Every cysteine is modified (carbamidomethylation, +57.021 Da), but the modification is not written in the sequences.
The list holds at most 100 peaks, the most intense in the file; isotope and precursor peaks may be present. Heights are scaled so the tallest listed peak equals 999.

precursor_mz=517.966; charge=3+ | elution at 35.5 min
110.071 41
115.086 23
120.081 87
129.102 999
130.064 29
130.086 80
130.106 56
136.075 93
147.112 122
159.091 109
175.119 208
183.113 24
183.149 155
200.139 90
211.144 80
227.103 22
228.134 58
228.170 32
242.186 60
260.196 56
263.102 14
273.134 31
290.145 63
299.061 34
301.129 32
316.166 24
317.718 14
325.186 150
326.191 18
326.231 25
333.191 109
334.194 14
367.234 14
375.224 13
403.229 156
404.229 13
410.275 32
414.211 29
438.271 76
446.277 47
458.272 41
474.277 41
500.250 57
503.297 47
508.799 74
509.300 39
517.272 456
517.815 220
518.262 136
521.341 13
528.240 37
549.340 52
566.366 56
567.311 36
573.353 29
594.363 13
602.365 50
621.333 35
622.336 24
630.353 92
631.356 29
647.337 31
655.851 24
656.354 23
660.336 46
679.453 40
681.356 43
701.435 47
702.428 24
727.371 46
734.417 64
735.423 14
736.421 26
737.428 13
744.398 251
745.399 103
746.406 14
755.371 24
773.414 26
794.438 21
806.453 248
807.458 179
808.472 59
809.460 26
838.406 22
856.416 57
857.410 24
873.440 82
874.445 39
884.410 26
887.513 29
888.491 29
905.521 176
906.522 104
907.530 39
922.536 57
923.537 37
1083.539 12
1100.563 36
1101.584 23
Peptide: IKPLNIENLNIDR (99%)
Monoisotopic mass: 1550.8780 Da
Intensity explained: 32%
Cleavages seen: 9 of 12
Assigned peaks: y1 175.119, b2 242.186, y2 290.145, PLN internal 325.186, PLN internal isotope 326.191, y3 403.229, y3 isotope 404.229, PLNI internal 438.271, y4-NH3 500.250, b5-NH3 549.340, b5 566.366, PLNIE internal 567.311, y5 630.353, y5 isotope 631.356, y11-NH3 2+ 647.337, y11 2+ 655.851, y11 2+ isotope 656.354, b6 679.453, PLNIEN internal 681.356, y6-NH3 727.371, y6 744.398, y6 isotope 745.399, y6 2nd isotope 746.406, y7-NH3 856.416, y7 873.440, y7 isotope 874.445, b8-NH3 905.521, b8-NH3 isotope 906.522, b8-NH3 2nd isotope 907.530, b8 922.536, b8 isotope 923.537, y9-NH3 1083.539, y9 1100.563

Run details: Cleaved with trypsin. The peptides were measured on Q Exactive Plus.